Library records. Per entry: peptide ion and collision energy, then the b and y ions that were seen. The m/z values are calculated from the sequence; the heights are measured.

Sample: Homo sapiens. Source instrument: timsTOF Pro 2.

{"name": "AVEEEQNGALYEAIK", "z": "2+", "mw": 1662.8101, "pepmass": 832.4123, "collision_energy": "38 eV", "mz_array": [300.1554, 331.2340, 429.1980, 460.2766, 558.2406, 623.3399, 686.2991, 736.4240, 800.3421, 807.4611, 864.4825, 978.5255, 1106.5841, 1235.6266, 1364.6692], "intensity_array": [791, 437, 656, 833, 905, 999, 468, 270, 708, 645, 833, 229, 270, 687, 645], "assignment": ["b3", "y3", "b4", "y4", "b5", "y5", "b6", "y6", "b7", "y7", "y8", "y9", "y10", "y11", "y12"]}

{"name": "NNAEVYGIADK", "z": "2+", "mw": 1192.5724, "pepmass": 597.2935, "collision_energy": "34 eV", "mz_array": [262.1397, 300.1302, 333.1768, 429.1729, 503.2824, 666.3457, 765.4141, 894.4567], "intensity_array": [785, 928, 833, 654, 999, 797, 404, 107], "assignment": ["y2", "b3", "y3", "b4", "y5", "y6", "y7", "y8"]}

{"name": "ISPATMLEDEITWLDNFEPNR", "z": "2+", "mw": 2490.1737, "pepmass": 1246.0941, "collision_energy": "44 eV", "mz_array": [386.2146, 515.2573, 601.3014, 662.3256, 776.3686, 843.4280, 891.3955, 1190.5588, 1200.5817, 1600.7927], "intensity_array": [622, 840, 145, 579, 376, 695, 999, 753, 130, 333], "assignment": ["y3", "y4", "b6", "y5", "y6", "b8", "y7", "y9", "b11", "b14"]}

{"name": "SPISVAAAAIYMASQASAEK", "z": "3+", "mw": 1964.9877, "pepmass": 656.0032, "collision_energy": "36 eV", "mz_array": [298.1761, 347.1925, 385.2082, 396.1983, 434.2245, 484.2766, 505.2617, 543.2502, 555.3137, 626.3508, 633.3203, 635.3108, 697.3879, 720.3522, 768.4250, 791.3893, 791.4007, 881.5091, 922.4299, 1044.5724, 1085.4932], "intensity_array": [403, 697, 341, 627, 271, 651, 302, 565, 565, 775, 666, 341, 395, 410, 790, 387, 364, 999, 697, 403, 248], "assignment": ["b3", "y3", "b4", "y8^2", "y4", "b5", "y5", "y10^2", "b6", "b7", "y6", "y12^2", "b8", "y7", "b9", "y8", "y16^2", "b10", "y9", "b11", "y10"]}

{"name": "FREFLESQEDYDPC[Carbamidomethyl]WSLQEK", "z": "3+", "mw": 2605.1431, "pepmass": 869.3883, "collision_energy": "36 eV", "mz_array": [517.2980, 524.2501, 580.2878, 581.7635, 583.7775, 604.3301, 641.2910, 663.2952, 693.3719, 780.3361, 790.4094, 822.4145, 849.3593, 909.4465, 1001.9174, 1037.5051, 1047.4928, 1162.5198, 1166.0048, 1166.5476, 1281.5746, 1325.5830, 1559.6649], "intensity_array": [137, 999, 319, 337, 137, 262, 737, 562, 312, 450, 169, 350, 475, 125, 443, 518, 137, 275, 487, 231, 306, 144, 212], "assignment": ["y4", "y8^2", "b4", "y9^2", "b9^2", "y5", "b10^2", "y10^2", "b5", "b12^2", "y6", "b6", "y13^2", "b7", "b15^2", "b8", "y8", "y9", "b18^2", "b9", "b10", "y10", "b12"]}

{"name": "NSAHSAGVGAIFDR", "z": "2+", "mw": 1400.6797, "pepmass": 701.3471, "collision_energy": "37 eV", "mz_array": [410.1783, 568.2474, 678.3569, 724.3373, 777.4254, 834.4468, 905.4839, 992.5160, 1129.5748], "intensity_array": [999, 720, 674, 569, 349, 604, 546, 779, 488], "assignment": ["b4", "b6", "y6", "b8", "y7", "y8", "y9", "y10", "y11"]}

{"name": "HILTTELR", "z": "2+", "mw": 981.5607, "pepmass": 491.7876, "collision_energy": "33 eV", "mz_array": [251.1503, 288.2030, 465.2820, 518.2933, 566.3297, 619.3409, 732.4250, 845.5091], "intensity_array": [366, 484, 164, 146, 230, 185, 999, 414], "assignment": ["b2", "y2", "b4", "y4", "b5", "y5", "y6", "y7"]}

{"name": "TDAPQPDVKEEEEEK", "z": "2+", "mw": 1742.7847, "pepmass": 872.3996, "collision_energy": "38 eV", "mz_array": [288.1190, 385.1718, 405.1980, 513.2303, 534.2406, 663.2832, 792.3257, 824.3785, 920.4207, 1019.4891, 1210.5586, 1231.5688], "intensity_array": [393, 712, 999, 617, 627, 138, 744, 553, 425, 404, 106, 531], "assignment": ["b3", "b4", "y3", "b5", "y4", "y5", "y6", "b8", "y7", "y8", "b11", "y10"]}

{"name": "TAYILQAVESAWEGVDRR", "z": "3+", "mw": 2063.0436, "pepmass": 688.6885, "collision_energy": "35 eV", "mz_array": [331.2201, 449.2395, 538.2676, 652.3231, 687.8417, 751.8710, 808.4130, 864.9550, 946.4867], "intensity_array": [554, 439, 999, 403, 710, 638, 421, 530, 301], "assignment": ["y2", "b4", "y9^2", "y11^2", "y12^2", "y13^2", "y14^2", "y15^2", "y16^2"]}

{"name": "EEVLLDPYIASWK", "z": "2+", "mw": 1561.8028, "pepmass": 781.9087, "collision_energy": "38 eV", "mz_array": [358.1609, 420.2242, 584.3290, 604.3453, 699.3560, 864.4614, 979.4883, 1092.5724, 1205.6565], "intensity_array": [999, 896, 539, 781, 792, 321, 276, 655, 103], "assignment": ["b3", "y3", "b5", "y5", "b6", "y7", "y8", "y9", "y10"]}

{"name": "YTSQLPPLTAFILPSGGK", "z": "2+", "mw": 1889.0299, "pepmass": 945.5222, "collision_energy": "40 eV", "mz_array": [348.1878, 445.2405, 480.2089, 558.3246, 593.2930, 671.4086, 690.3457, 818.4771, 889.5142, 900.4825, 990.5619, 1072.5674, 1200.6987, 1297.7515, 1332.7198, 1410.8356], "intensity_array": [510, 581, 425, 489, 999, 319, 135, 453, 213, 191, 361, 149, 241, 305, 319, 319], "assignment": ["y4", "y5", "b4", "y6", "b5", "y7", "b6", "y8", "y9", "b8", "y10", "b10", "y12", "y13", "b12", "y14"]}

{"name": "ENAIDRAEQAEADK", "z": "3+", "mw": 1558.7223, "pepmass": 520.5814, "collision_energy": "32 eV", "mz_array": [262.1397, 333.1768, 509.2516, 533.2566, 566.7651, 623.3071, 658.8257, 661.3151, 861.3948], "intensity_array": [782, 608, 842, 903, 999, 78, 851, 182, 208], "assignment": ["y2", "y3", "y9^2", "y5", "y10^2", "y11^2", "y12^2", "y6", "y8"]}

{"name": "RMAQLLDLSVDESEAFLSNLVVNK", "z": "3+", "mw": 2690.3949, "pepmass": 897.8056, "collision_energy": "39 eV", "mz_array": [244.1259, 261.1557, 360.2242, 459.2926, 572.3766, 621.8292, 686.3505, 686.4196, 713.4127, 729.8665, 773.4516, 794.3878, 828.4396, 829.9064, 886.5356, 941.5237, 1028.5558, 1033.6040, 1104.6411, 1117.0621, 1127.6241], "intensity_array": [726, 811, 283, 754, 839, 669, 443, 565, 537, 999, 415, 829, 519, 744, 217, 349, 94, 669, 94, 631, 358], "assignment": ["b4^2", "y2", "y3", "y4", "y5", "b11^2", "b12^2", "y6", "b6", "b13^2", "y7", "b14^2", "b7", "b15^2", "y8", "b8", "b9", "y9", "y10", "b20^2", "b10"]}